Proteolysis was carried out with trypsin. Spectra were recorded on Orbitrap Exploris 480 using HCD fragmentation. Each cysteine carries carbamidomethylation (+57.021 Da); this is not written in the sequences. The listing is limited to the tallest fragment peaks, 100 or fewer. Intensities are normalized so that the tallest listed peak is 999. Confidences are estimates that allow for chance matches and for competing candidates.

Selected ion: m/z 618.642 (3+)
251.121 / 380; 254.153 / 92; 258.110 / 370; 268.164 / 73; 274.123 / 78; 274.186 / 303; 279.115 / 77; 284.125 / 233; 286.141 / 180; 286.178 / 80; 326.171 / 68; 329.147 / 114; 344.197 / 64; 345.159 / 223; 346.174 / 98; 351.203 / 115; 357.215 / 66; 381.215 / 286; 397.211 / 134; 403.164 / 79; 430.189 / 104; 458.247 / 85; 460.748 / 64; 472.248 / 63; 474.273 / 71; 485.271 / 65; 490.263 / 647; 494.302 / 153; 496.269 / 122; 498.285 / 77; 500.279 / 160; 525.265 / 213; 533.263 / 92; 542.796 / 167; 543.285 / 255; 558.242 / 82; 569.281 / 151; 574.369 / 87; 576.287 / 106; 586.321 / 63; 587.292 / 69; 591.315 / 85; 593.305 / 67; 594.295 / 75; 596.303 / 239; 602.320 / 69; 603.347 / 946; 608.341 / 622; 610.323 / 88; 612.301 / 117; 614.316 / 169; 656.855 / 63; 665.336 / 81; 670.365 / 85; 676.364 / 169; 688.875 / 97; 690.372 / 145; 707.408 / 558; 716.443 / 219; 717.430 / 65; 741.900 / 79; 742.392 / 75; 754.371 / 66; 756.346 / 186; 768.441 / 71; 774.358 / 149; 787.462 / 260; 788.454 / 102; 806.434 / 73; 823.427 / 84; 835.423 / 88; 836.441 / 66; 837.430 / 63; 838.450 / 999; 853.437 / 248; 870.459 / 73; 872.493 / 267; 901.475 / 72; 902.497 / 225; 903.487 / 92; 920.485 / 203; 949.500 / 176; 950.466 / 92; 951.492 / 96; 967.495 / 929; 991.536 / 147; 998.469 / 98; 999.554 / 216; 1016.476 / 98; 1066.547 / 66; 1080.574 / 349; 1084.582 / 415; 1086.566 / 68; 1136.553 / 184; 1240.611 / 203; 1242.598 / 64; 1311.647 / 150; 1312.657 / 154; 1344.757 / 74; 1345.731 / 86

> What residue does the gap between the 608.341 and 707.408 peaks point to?
The gap comes to 99.067. The residue that fits is valine (V), residue mass 99.068.

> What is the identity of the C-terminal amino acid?
K, lysine.

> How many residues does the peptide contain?
Residue count: 17.

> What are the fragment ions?
y3 +YAK at 381.22, y4 +L at 494.30, y5 +N at 608.34, y6 +V at 707.41, y7 +M at 838.45, y8 +E at 967.50, y9 +I at 1080.57, y10 +C at 1240.61, y11 +A at 1311.65, b3 +GAE at 258.11, b4 +A at 329.15, b6 +TL at 543.29, b7 +A at 614.32, b10 +CIE at 1016.48, y5-NH3 at 591.32, y8-NH3 at 950.47, y10-NH3++ at 612.30, b6-H2O at 525.27, b7-H2O at 596.30, b10-H2O at 998.47, a7 at 586.32, internal ATL-H2O at 268.16, internal CI at 274.12, internal ATL at 286.18, internal LAC at 345.16, internal ATLA at 357.22, internal CIE at 403.16, internal LACI at 458.25, y11 iso1 at 1312.66

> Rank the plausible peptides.
GAEATLACIEMVNLYAK
ID confidence: confident
Runners-up: nothing close